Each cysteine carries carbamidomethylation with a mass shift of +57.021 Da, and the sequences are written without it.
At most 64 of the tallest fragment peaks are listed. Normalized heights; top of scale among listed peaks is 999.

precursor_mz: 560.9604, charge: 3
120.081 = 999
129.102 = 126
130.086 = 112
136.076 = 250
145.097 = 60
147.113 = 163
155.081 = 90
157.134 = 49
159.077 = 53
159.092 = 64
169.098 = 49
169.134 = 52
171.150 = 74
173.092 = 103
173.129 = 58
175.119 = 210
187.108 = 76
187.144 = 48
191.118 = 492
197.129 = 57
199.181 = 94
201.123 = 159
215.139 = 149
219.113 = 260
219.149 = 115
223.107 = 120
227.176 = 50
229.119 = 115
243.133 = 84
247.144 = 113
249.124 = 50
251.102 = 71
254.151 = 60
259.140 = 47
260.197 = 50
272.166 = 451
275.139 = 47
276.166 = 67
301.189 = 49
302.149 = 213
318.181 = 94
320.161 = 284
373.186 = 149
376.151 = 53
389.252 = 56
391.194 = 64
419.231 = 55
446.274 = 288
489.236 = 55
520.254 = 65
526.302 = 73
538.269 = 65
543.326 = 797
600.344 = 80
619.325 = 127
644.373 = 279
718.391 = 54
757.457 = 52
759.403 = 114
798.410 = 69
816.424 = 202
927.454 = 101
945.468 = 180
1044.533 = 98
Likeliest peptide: AFTAFVVEGDTPGLTR
How sure: high, 99%
PTMs: none; Chemical formula: C76H117N19O24; Calculated monoisotopic mass: 1679.8519 Da; Explained intensity: 78%; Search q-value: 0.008; From protein: Medium-chain specific acyl-CoA dehydrogenase, mitochondrial (acdh-7, Q22781); Measured neutral mass: 1679.859 Da; Stretches of unproven order: A1-F2
Peaks accounted for: 120.081 imm(F), 145.097 int. TA-CO, 155.081 int. PG, 173.092 int. TA, 175.119 y1, 187.144 int. LT-CO, 191.118 a2, 197.129 int. LT-H2O, 201.123 int. VE-CO, 215.139 int. LT, 219.113 b2, 219.149 int. FV-CO, 229.119 int. VE, 247.144 int. FV, 249.124 int. FT, 259.140 y2-NH3, 272.166 y5++, 276.166 y2, 302.149 b3-H2O, 318.181 int. AFV, 320.161 b3, 373.186 b4-H2O, 389.252 y3, 391.194 b4, 419.231 int. TAFV, 446.274 y4, 520.254 b5-H2O, 526.302 y5-NH3, 538.269 b5, 543.326 y5, 619.325 b6-H2O, 644.373 y6, 718.391 b7-H2O, 759.403 y7, 798.410 y8-H2O, 816.424 y8, 927.454 y9-H2O, 945.468 y9, 1044.533 y10

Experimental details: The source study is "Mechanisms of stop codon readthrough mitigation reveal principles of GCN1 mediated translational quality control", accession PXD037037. The study's record names Caenorhabditis elegans and Homo sapiens. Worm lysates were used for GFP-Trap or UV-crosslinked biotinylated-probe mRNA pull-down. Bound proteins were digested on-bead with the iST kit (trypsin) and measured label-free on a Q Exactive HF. The proteins underwent trypsin digestion. The measurements used Q Exactive HF as the mass spectrometer and HCD for fragmentation.